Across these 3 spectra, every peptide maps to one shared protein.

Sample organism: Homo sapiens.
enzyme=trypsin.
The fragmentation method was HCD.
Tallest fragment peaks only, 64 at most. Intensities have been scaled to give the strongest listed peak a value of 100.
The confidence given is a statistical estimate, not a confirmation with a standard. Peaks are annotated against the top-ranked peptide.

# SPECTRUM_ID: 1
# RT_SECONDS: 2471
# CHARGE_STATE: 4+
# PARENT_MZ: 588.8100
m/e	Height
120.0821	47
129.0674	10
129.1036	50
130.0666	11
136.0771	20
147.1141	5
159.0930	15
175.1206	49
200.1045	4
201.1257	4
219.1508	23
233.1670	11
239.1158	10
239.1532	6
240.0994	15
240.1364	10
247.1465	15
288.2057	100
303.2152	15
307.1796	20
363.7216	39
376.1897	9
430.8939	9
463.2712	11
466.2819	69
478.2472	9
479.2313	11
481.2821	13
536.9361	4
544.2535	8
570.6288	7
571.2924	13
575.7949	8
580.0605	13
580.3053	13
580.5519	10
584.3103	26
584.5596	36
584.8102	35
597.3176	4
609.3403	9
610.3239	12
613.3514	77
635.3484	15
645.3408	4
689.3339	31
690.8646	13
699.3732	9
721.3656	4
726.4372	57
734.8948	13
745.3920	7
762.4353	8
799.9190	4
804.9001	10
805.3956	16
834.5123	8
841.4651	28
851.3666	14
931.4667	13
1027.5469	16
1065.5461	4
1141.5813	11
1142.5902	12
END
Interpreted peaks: 175.1206 = y1 +R; 303.2152 = y2 +K; 466.2819 = y3 +Y; 613.3514 = y4 +F; 307.1796 = y4²⁺; 726.4372 = y5 +L; 363.7216 = y5²⁺; 841.4651 = y6 +D; 1027.5469 = y7 +W; 1141.5813 = y8 +N; 571.2924 = y8²⁺; 635.3484 = y9²⁺ +K; 699.3732 = y10²⁺ +Q; 734.8948 = y11²⁺ +A; 478.2472 = b8²⁺; 690.8646 = y10-NH3²⁺; 239.1158 = b2-H2O; 240.0994 = b2-NH3; 481.2821 = b4-NH3; 609.3403 = b5-H2O; 610.3239 = b5-NH3; 1065.5461 = b9-H2O; 597.3176 = b10-H2O²⁺; 804.9001 = b13-H2O²⁺; 805.3956 = b13-NH3²⁺; 584.3103 = prec-H2O⁴⁺; 584.5596 = prec-NH3⁴⁺; 200.1045 = internal-AQ; 376.1897 = internal-DLF; 544.2535 = internal-KNWD; 120.0821 = immonium F; 136.0771 = immonium Y; 159.0930 = immonium W; 584.8102 = prec-NH3⁴⁺ isotope; 1142.5902 = y8 isotope
Candidates:
- QQKLEQEAQKNWDLFYKR (99%)

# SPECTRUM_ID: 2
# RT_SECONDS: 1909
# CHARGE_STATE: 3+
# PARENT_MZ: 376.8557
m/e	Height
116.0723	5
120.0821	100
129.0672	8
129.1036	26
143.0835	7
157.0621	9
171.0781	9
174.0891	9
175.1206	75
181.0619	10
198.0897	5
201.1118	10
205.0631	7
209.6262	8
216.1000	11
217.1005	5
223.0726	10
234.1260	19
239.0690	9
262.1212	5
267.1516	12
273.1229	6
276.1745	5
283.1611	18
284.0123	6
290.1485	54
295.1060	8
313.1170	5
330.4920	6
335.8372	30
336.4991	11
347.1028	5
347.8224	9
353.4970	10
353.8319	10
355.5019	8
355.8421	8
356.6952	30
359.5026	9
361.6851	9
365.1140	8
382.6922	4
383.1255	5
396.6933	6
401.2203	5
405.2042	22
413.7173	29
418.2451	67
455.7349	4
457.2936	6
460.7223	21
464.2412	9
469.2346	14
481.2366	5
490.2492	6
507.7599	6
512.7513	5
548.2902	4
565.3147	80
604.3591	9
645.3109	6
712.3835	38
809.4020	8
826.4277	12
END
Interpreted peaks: 175.1206 = y1 +R; 290.1485 = y2 +D; 418.2451 = y3 +K; 209.6262 = y3²⁺; 565.3147 = y4 +F; 283.1611 = y4²⁺; 712.3835 = y5 +F; 356.6952 = y5²⁺; 826.4277 = y6 +N; 413.7173 = y6²⁺; 464.2412 = y7²⁺ +T; 507.7599 = y8²⁺ +S; 273.1229 = y2-NH3; 401.2203 = y3-NH3; 201.1118 = y3-NH3²⁺; 548.2902 = y4-NH3; 809.4020 = y6-NH3; 405.2042 = y6-NH3²⁺; 174.0891 = a2; 198.0897 = internal-TN-H2O; 216.1000 = internal-TN; 234.1260 = internal-NF-CO; 262.1212 = internal-NF; 276.1745 = internal-FK; 120.0821 = immonium F
Candidates:
- NSTNFFKDR (99%)

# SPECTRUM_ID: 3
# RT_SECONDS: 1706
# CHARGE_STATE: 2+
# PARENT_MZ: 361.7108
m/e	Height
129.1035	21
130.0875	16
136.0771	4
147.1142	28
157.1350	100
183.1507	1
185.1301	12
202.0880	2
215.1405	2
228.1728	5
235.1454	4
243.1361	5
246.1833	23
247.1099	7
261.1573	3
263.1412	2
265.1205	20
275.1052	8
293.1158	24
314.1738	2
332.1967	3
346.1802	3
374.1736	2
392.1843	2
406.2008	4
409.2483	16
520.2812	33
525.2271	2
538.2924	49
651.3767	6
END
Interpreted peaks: 147.1142 = y1 +K; 246.1833 = y2 +V; 409.2483 = y3 +Y; 538.2924 = y4 +E; 651.3767 = y5 +I; 185.1301 = b2 +AI; 314.1738 = b3 +E; 129.1035 = y1-H2O; 130.0875 = y1-NH3; 228.1728 = y2-H2O; 520.2812 = y4-H2O; 157.1350 = a2; 215.1405 = internal-IE-CO; 235.1454 = internal-YV-CO; 243.1361 = internal-IE; 263.1412 = internal-YV; 265.1205 = internal-EY-CO; 275.1052 = internal-EY-H2O; 293.1158 = internal-EY; 374.1736 = internal-EYV-H2O; 392.1843 = internal-EYV; 406.2008 = internal-IEY; 136.0771 = immonium Y
Candidates:
- AIEYVK (99%)

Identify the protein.
tRNA N(3)-cytidine methyltransferase METTL6 (METTL6, Q8TCB7).

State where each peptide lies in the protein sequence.
QQKLEQEAQKNWDLFYKR (34-51), NSTNFFKDR (52-60), AIEYVK (115-120).

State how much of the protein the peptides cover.
They account for 33 of the protein's 284 residues (12%).